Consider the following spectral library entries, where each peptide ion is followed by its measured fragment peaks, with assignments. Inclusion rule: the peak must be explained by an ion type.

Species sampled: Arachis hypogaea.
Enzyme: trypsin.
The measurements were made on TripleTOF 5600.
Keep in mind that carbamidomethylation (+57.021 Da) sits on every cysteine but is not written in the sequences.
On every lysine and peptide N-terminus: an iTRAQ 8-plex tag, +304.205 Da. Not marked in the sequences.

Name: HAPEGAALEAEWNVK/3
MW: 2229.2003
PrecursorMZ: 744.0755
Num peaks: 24
110.073 18 H immonium
159.094 61 W immonium
201.088 8 internal EA
257.160 8 b2++
284.125 25 internal PEG
305.211 22 tag ion
370.205 9 b4++
414.279 21 a1
442.272 93 b1
451.316 92 y1
485.309 19 a2
513.303 83 b2
550.382 34 y2
664.435 30 y3
796.429 10 b5
850.501 25 y4
867.462 19 b6
938.498 100 b7
979.556 9 y5
1050.594 23 y6
1051.581 9 b8
1180.620 35 b9
1251.683 12 b10
1380.722 10 b11
Probability correct: 0.99

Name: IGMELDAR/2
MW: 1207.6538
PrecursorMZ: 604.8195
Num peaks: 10
158.093 15 y1-NH3
175.120 30 y1
229.134 12 y2-NH3
246.158 100 y2
305.211 14 tag ion
418.296 32 b1
474.264 6 y4
475.319 55 b2
791.364 19 y7
963.509 15 b6
Probability correct: 0.98

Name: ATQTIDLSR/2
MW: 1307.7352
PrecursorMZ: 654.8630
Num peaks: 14
175.118 6 y1
245.127 3 y2-NH3
305.214 3 tag ion
348.252 2 a1
375.240 8 y3
376.246 14 b1
473.245 2 y4-NH3
605.360 2 b3
704.405 2 y6
706.402 2 b4
832.456 2 y7
933.492 11 y8
1047.601 2 b7
1308.736 100 p
Probability correct: 0.99